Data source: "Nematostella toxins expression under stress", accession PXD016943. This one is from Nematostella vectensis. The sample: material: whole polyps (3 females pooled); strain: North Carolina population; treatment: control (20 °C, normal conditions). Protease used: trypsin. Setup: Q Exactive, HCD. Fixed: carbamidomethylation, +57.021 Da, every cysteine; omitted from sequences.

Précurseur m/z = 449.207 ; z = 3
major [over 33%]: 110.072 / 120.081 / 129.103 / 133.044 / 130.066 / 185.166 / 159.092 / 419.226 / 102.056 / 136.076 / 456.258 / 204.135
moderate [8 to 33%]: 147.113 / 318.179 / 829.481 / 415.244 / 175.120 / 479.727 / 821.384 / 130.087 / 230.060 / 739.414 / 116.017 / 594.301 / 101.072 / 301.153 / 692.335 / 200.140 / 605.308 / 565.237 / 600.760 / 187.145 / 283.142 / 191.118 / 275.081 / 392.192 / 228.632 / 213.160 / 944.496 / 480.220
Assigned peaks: {"110.07": "imm H", "129.10": "y1-H2O", "133.04": "a1", "159.09": "imm W", "419.23": "y4", "102.06": "imm E", "204.14": "y2", "147.11": "y1", "318.18": "y3", "479.73": "y8^2", "821.38": "y7", "130.09": "y1-NH3", "301.15": "y3-NH3", "692.34": "y6", "605.31": "y5", "275.08": "b2"}
Possible identities:
1. CNIHESWTNGK (firm)
Theoretical neutral mass: 1344.5881 Da
Share of listed intensity explained: 51%
Cleavages seen: 9 of 10
Order not shown by the fragments: C1-N2